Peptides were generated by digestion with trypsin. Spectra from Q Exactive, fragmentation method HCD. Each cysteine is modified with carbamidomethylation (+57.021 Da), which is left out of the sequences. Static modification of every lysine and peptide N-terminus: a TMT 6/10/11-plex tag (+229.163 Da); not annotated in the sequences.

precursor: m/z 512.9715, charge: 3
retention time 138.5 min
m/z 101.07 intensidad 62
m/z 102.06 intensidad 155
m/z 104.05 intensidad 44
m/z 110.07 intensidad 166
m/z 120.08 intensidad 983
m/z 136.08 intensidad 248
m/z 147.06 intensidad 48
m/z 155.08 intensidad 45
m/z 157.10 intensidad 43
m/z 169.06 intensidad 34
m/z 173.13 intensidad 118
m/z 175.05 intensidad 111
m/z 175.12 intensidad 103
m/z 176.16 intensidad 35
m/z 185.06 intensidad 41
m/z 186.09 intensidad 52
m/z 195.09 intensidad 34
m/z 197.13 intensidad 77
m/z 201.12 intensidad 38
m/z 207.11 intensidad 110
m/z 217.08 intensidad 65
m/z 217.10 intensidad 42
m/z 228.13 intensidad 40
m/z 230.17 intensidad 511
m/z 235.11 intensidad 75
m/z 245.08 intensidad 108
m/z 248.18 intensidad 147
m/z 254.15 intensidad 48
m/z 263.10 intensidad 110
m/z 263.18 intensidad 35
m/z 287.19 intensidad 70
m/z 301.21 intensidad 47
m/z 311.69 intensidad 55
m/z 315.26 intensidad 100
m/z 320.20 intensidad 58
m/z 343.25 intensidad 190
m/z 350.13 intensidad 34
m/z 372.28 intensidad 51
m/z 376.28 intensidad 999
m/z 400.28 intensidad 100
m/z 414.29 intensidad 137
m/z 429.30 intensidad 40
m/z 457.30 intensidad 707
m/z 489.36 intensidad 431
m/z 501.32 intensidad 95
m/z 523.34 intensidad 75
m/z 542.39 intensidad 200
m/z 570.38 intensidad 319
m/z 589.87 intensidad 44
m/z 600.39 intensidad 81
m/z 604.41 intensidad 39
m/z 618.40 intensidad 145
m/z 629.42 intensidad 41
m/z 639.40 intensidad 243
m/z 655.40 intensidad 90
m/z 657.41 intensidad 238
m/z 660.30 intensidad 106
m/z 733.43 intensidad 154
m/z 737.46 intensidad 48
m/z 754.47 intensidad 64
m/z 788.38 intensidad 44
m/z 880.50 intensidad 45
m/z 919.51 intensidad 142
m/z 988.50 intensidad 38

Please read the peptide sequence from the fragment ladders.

Neutral precursor mass: 1535.893 Da, from m/z 512.9715 at charge 3+.

y ladder, read from the C-terminal end, beginning with water plus a proton (19.018):
y1 376.28: +357.26 = K(+229.16)
y2 489.36: +113.08 = L/I
y3 618.40: +129.04 = E
y4 733.43: +115.03 = D
y5 880.50: +147.07 = F
Gap from the last y ion to MH+: 656.40 = an open gap

The b series goes from the N-terminus, and its starting value is a proton (1.007):
b1 343.25: +342.24 = L/I with the terminal +229.16
b2 457.30: +114.05 = N
b3 570.38: +113.08 = L/I
b4 657.41: +87.03 = S
b6 919.51: +262.10 = a gap that fits D + F, or M + M (order open)
How far from the last b ion to MH+ minus water? 599.38 = an open gap

We match the spectrum to INISFDELK, calculated mass 1535.896 Da. Caveat: nothing in these steps tells L from I.

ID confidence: almost certain, 99%
Explained peaks:
376.28 → y1
120.08 → Imm-F
457.30 → b2
230.17 → whole tag
489.36 → y2
570.38 → b3
639.40 → b4-H2O
657.41 → b4
542.39 → a3
343.25 → b1
102.06 → Imm-E
733.43 → y4
618.40 → y3
919.51 → b6
173.13 → internal-IS-CO
207.11 → internal-SF-CO
263.10 → internal-FD
245.08 → internal-DE
315.26 → a1
600.39 → y3-H2O
235.11 → internal-SF
217.08 → internal-DE-CO
880.50 → y5
217.10 → internal-SF-H2O
629.42 → a4
228.13 → internal-NI
429.30 → a2
201.12 → internal-IS
350.13 → internal-SFD